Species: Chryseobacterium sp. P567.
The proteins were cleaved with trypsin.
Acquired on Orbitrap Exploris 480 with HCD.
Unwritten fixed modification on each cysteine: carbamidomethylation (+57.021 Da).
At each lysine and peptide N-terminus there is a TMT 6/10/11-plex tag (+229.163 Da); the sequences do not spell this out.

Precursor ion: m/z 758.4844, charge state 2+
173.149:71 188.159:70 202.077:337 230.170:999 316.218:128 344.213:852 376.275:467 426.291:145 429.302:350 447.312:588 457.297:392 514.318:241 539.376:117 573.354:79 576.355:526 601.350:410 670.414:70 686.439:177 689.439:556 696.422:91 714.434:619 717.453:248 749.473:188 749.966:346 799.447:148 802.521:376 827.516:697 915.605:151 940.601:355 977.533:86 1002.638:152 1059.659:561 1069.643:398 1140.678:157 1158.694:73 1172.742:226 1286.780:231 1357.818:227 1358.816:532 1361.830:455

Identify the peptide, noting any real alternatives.
NIGSLIIEAK 0.90

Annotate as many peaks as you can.
230.170	whole tag
316.218	a1+
344.213	b1+
376.275	y1+
429.302	a2+
447.312	y2+
457.297	b2+
514.318	b3+
573.354	a4+
576.355	y3+
601.350	b4+
686.439	a5+
689.439	y4+
696.422	b5-H2O+
714.434	b5+
749.473	parent-H2O++
749.966	parent-NH3++
802.521	y5+
827.516	b6+
915.605	y6+
940.601	b7+
1002.638	y7+
1059.659	y8+
1069.643	b8+
1140.678	b9+
1172.742	y9+

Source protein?
Phosphoribosylformylglycinamidine synthase (AOB46_01365, A0A0N0ZWB6, Chryseobacterium indologenes), residues 883 to 892 (not unique: other genes encoding it, 1).

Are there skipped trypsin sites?
None present.